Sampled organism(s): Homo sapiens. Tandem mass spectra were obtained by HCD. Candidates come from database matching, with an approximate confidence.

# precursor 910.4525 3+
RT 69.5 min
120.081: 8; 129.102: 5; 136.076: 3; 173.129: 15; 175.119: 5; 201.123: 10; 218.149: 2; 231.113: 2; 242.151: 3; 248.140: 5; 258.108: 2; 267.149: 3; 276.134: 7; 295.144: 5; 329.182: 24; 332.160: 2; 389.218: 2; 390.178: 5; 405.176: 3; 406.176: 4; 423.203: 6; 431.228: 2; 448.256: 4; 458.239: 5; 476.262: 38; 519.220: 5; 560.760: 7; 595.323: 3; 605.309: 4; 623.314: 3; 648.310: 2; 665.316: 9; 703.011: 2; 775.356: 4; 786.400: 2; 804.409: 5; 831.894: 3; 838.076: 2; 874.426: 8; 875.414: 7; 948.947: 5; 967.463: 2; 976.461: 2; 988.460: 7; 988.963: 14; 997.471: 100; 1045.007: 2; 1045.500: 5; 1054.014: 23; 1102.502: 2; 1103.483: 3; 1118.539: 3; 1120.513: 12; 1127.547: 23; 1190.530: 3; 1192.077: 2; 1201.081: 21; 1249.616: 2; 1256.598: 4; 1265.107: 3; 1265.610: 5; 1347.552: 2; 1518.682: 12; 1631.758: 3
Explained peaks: y1 (175.119), y4 (476.262), y6 (648.310), y7 (804.409), y9 (976.461), y11 (1120.513), y11^2 (560.760), y15^2 (775.356), y16^2 (831.894), y17^2 (875.414), y18^2 (948.947), y19^2 (997.471), y20^2 (1054.014), y22^2 (1201.081), y23^2 (1265.107), b2 (201.123), b3 (329.182), b5 (623.314), b21^2 (1127.547), y7-H2O (786.400), y11-H2O (1102.502), y11-NH3 (1103.483), y13-NH3 (1347.552), y19-H2O^2 (988.460), y19-NH3^2 (988.963), y20-H2O^2 (1045.007), y22-H2O^2 (1192.077), y23-NH3^2 (1256.598), b4-H2O (458.239), b5-H2O (605.309), b21-H2O^2 (1118.539), a2 (173.129), a5 (595.323), internal LQ (242.151), internal QF-CO (248.140), internal FF-CO (267.149), internal QF (276.134), internal FF (295.144), internal PFS (332.160), internal LQF (389.218), internal QFF (423.203), immonium F (120.081), y20-H2O^2+i (1045.500), y23^2+i (1265.610)
Likeliest peptide: SLQFFLPFSLGKEDGSGDRGDGPFR
Estimated confidence: 99%
Mods: none
Formula: C123H181N33O38
Matched intensity: 84%
Taxon: Homo sapiens
Measured neutral mass: 2728.336 Da